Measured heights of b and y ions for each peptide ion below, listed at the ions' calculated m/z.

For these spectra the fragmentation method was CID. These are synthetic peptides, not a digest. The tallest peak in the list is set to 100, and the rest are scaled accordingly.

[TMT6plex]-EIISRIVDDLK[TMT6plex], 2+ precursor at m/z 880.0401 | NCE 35
-----
359.213/7 = b1,
376.276/63 = y1,
471.303/5 = b6(2+),
472.297/2 = b2,
489.360/81 = y2,
578.350/6 = b8(2+),
585.381/4 = b3,
587.853/3 = y8(2+),
604.387/78 = y3,
635.864/14 = b9(2+),
644.395/2 = y9(2+),
672.413/4 = b4,
692.406/12 = b10(2+),
700.937/21 = y10(2+),
719.414/8 = y4,
818.482/7 = y5,
828.514/12 = b5,
931.566/3 = y6,
941.598/1 = b6,
1040.667/4 = b7,
1087.667/2 = y7,
1155.693/100 = b8,
1174.699/4 = y8,
1270.720/75 = b9,
1287.783/2 = y9,
1383.804/8 = b10,
1400.867/3 = y10
-----

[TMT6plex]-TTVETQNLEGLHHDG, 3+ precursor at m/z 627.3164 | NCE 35
-----
289.638/2 = y5(2+),
318.148/6 = y6(2+),
328.125/22 = y3,
331.218/4 = b1,
382.670/8 = y7(2+),
432.266/14 = b2,
439.212/12 = y8(2+),
465.184/29 = y4,
496.233/14 = y9(2+),
531.334/47 = b3,
560.263/25 = y10(2+),
578.268/27 = y5,
610.786/61 = y11(2+),
635.290/41 = y6,
660.377/100 = b4,
675.308/4 = y12(2+),
724.842/4 = y13(2+),
761.424/35 = b5,
764.332/71 = y7,
775.366/4 = y14(2+),
776.912/33 = b12(2+),
845.442/25 = b13(2+),
877.416/27 = y8,
889.483/25 = b6,
991.459/27 = y9,
1003.526/29 = b7,
1116.610/4 = b8
-----

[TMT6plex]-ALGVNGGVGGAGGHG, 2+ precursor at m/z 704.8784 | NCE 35
-----
213.098/12 = y2,
270.120/5 = y3,
301.207/23 = b1,
327.141/17 = y4,
398.178/9 = y5,
414.291/14 = b2,
420.191/4 = y11(2+),
455.200/18 = y6,
469.726/3 = y12(2+),
471.313/18 = b3,
498.236/3 = y13(2+),
512.221/46 = y7,
554.778/3 = y14(2+),
570.381/31 = b4,
611.290/12 = y8,
667.362/100 = b14(2+),
668.311/80 = y9,
684.424/47 = b5,
725.333/14 = y10,
741.446/13 = b6,
798.467/37 = b7,
839.375/18 = y11,
897.536/69 = b8,
938.444/5 = y12,
954.557/30 = b9,
995.465/20 = y13,
1011.578/22 = b10,
1082.616/46 = b11,
1108.549/15 = y14,
1139.637/27 = b12,
1196.658/70 = b13
-----

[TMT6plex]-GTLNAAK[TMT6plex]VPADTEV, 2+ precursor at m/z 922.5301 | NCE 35
-----
388.239/1 = b2,
501.323/3 = b3,
534.241/4 = y5,
544.313/5 = y8(2+),
557.853/20 = b7(2+),
607.387/30 = b8(2+),
615.366/6 = b4,
631.293/9 = y6,
655.913/2 = b9(2+),
686.403/5 = b5,
691.432/9 = b10(2+),
730.362/3 = y7,
748.945/100 = b11(2+),
757.441/7 = b6,
799.469/4 = b12(2+),
863.991/20 = b13(2+),
1087.620/4 = y8,
1114.698/11 = b7,
1158.657/3 = y9,
1213.767/19 = b8,
1229.694/2 = y10,
1343.737/2 = y11
-----

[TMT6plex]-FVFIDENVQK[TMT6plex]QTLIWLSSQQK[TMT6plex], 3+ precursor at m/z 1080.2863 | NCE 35
-----
376.276/23 = y1,
377.239/18 = b1,
476.307/16 = b2,
504.334/14 = y2,
553.314/3 = y7(2+),
609.856/3 = y8(2+),
623.375/19 = b3,
632.393/11 = y3,
666.398/1 = y9(2+),
716.922/3 = y10(2+),
719.425/30 = y4,
736.460/19 = b4,
780.951/1 = y11(2+),
806.457/78 = y5,
839.982/29 = b10(2+),
851.486/54 = b5,
904.011/39 = b11(2+),
919.541/42 = y6,
954.535/49 = b12(2+),
959.580/22 = y12(2+),
980.529/22 = b6,
1011.077/100 = b13(2+),
1023.609/29 = y13(2+),
1067.619/35 = b14(2+),
1094.572/8 = b7,
1105.620/80 = y7,
1130.165/13 = y15(2+),
1160.659/57 = b15(2+),
1193.640/19 = b8,
1194.686/63 = y16(2+),
1217.201/72 = b16(2+),
1218.704/44 = y8,
1252.200/27 = y17(2+),
1260.717/16 = b17(2+),
1304.233/4 = b18(2+),
1308.742/28 = y18(2+),
1321.699/9 = b9,
1331.788/19 = y9,
1368.262/8 = b19(2+),
1382.276/52 = y19(2+),
1432.292/42 = b20(2+),
1432.836/49 = y10,
1560.895/14 = y11,
1678.957/5 = b10,
1807.015/3 = b11,
1918.153/4 = y12
-----

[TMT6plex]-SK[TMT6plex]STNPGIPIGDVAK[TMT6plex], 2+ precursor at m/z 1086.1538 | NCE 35
-----
376.276/8 = y1,
447.313/7 = y2,
546.381/29 = y3,
565.832/3 = b7(2+),
622.374/6 = b8(2+),
661.408/3 = y4,
674.460/4 = b2,
718.430/14 = y5,
755.953/1 = b11(2+),
761.492/3 = b3,
813.467/5 = b12(2+),
831.514/2 = y6,
862.540/5 = b4,
898.520/4 = b14(2+),
928.056/8 = y14(2+),
928.567/100 = y7,
976.583/48 = b5,
1041.651/13 = y8,
1073.635/2 = b6,
1098.672/2 = y9,
1130.657/11 = b7,
1195.725/37 = y10,
1243.741/73 = b8,
1309.768/5 = y11,
1340.794/1 = b9,
1410.815/5 = y12,
1453.878/8 = b10,
1497.847/3 = y13,
1510.899/2 = b11,
1625.926/33 = b12,
1724.995/5 = b13,
1796.032/8 = b14
-----

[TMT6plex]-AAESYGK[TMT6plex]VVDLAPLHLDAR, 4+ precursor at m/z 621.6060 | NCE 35
-----
246.156/17 = y2,
306.167/5 = y5(2+),
361.183/2 = y3,
362.709/1 = y6(2+),
411.235/13 = y7(2+),
446.754/3 = y8(2+),
474.267/4 = y4,
501.287/2 = b3,
503.296/8 = y9(2+),
583.335/10 = b7(2+),
588.319/3 = b4,
610.343/1 = y11(2+),
611.326/7 = y5,
632.869/6 = b8(2+),
661.712/2 = y16(3+),
670.719/8 = b15(3+),
682.403/3 = b9(2+),
708.414/2 = b16(3+),
724.410/3 = y6,
728.406/3 = y18(3+),
739.916/27 = b10(2+),
746.756/100 = b17(3+),
796.458/14 = b11(2+),
821.463/23 = y7,
831.977/41 = b12(2+),
892.500/1 = y8,
937.045/6 = b14(2+),
1120.611/1 = y10
-----

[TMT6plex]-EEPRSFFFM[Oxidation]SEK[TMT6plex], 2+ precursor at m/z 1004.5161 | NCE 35
-----
359.213/4 = b1,
376.276/20 = y1,
488.255/28 = b2,
505.318/4 = y2,
592.350/8 = y3,
741.409/8 = b4,
752.361/8 = b10(2+),
760.892/100 = y10(2+),
816.882/12 = b11(2+),
825.413/16 = y11(2+),
886.454/4 = y5,
1520.777/16 = y10,
1632.757/16 = b11
-----

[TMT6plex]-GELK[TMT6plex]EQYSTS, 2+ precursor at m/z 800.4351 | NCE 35
-----
287.192/3 = b1,
416.234/17 = b2,
508.313/44 = b5(2+),
529.318/6 = b3,
572.342/74 = b6(2+),
585.251/3 = y5,
592.822/1 = y8(2+),
653.874/85 = b7(2+),
657.343/2 = y9(2+),
697.390/100 = b8(2+),
714.294/4 = y6,
747.914/83 = b9(2+),
886.576/8 = b4,
1015.619/13 = b5,
1071.552/11 = y7,
1143.677/7 = b6,
1184.636/16 = y8,
1306.741/3 = b7,
1313.679/2 = y9
-----

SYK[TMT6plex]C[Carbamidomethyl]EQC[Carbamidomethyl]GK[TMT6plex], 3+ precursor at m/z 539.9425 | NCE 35
-----
251.103/3 = b2,
297.168/12 = y3(2+),
304.684/2 = b3(2+),
361.197/9 = y4(2+),
376.276/17 = y1,
384.699/4 = b4(2+),
425.718/2 = y5(2+),
433.297/75 = y2,
449.221/23 = b5(2+),
505.733/13 = y6(2+),
513.250/46 = b6(2+),
593.328/100 = y3,
608.361/28 = b3,
621.776/5 = b8(2+),
684.362/23 = y7(2+),
721.386/28 = y4,
768.391/8 = b4,
850.429/3 = y5,
897.434/15 = b5,
1025.492/4 = b6
-----

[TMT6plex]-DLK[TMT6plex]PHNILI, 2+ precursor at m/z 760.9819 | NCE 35
-----
345.197/10 = b1,
458.281/4 = b2,
525.329/8 = b5(2+),
582.351/58 = b6(2+),
588.887/1 = y8(2+),
638.893/68 = b7(2+),
695.435/100 = b8(2+),
706.425/19 = y6,
815.539/21 = b3,
1049.651/1 = b5,
1063.682/2 = y7,
1176.767/7 = y8
-----